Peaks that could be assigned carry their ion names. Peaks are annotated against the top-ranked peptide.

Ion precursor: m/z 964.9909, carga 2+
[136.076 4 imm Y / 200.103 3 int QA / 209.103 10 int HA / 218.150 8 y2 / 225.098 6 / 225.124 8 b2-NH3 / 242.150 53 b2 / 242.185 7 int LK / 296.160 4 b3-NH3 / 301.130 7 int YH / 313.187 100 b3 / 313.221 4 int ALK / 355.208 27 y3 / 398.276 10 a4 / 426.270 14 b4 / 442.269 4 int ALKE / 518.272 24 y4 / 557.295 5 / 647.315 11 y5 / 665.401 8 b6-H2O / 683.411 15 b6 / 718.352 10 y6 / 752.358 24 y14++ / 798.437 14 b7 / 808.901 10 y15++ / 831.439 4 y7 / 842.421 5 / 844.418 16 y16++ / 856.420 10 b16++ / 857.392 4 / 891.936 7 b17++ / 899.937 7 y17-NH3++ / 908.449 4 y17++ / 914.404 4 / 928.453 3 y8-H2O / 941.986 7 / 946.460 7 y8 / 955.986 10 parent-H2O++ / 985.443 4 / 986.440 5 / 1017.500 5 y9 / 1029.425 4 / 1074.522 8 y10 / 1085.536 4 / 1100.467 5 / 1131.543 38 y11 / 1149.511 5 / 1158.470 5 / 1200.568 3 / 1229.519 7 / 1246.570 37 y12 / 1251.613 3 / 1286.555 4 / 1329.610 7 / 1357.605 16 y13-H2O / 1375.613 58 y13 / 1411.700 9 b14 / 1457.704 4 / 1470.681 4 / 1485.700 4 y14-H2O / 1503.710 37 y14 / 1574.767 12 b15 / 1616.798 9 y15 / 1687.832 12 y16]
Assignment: LQALKEDGGAS[Formyl]LAEYHAK
Match probability: 90%
Calculated monoisotopic mass: 1927.9640 Da | Precursor error: +1.7 ppm | Backbone bonds with an ion: 17 of 17 | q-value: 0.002 | Order not shown by the fragments: none

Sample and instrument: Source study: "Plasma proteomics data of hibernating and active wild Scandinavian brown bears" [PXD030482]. Taxonomy: Ursus arctos arctos. Plasma proteomics of wild subadult Scandinavian brown bears sampled during hibernation (winter) and in the active state (summer). Paired winter and summer samples from the same bears allow identification of proteins linked to hibernation physiology. Sample details: material: blood plasma (EDTA); extract: 50K MWCO filter permeate. Digestion of the proteins employed trypsin. Instrument: Q Exactive HF, HCD.